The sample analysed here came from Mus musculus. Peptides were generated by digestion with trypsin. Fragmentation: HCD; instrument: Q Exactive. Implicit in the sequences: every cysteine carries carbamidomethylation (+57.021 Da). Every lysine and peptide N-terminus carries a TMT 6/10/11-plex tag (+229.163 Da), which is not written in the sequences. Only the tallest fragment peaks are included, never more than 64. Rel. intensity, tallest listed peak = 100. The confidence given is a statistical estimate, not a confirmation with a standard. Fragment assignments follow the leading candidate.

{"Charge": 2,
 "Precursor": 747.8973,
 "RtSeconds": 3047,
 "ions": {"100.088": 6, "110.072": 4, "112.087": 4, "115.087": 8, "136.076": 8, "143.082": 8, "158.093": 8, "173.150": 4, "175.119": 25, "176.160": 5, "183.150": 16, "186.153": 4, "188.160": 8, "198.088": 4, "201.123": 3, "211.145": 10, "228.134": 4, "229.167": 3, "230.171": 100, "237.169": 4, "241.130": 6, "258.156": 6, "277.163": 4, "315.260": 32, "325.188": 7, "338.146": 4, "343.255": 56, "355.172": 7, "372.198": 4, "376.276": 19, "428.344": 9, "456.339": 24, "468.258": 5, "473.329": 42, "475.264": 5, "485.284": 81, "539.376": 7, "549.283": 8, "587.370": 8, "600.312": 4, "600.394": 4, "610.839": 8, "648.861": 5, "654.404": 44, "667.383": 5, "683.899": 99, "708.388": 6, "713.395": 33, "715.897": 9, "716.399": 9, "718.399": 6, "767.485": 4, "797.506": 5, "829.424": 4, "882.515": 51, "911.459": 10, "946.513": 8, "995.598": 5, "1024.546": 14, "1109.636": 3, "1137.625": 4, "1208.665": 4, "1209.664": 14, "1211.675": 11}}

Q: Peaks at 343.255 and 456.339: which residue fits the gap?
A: Here the gap is 113.084, a match for leucine or isoleucine (L/I) with its residue mass of 113.084.

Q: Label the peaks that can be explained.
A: 175.119 (y1 +R), 549.283 (y4 +INM[Oxidation]), 343.255 (b1 +L), 456.339 (b2 +L), 718.399 (b4 +M[Oxidation]D), 946.513 (b6 +LD), 158.093 (y1-NH3), 258.156 (y2-CH4SO), 372.198 (y3-CH4SO), 485.284 (y4-CH4SO), 600.312 (y5-CH4SO), 713.395 (y6-CH4SO), 539.376 (b3-CH4SO), 654.404 (b4-CH4SO), 767.485 (b5-CH4SO), 882.515 (b6-CH4SO), 995.598 (b7-CH4SO), 1109.636 (b8-CH4SO), 315.260 (a1), 428.344 (a2), 715.897 (precursor-CH4SO++), 112.087 (immonium R-NH3), 230.171 (intact tag), 716.399 (precursor-CH4SO++ isotope)

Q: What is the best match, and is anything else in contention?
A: LLM[Oxidation]DLDINM[Oxidation]R (98%)

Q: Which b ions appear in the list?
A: b1, b2, b4 and b6.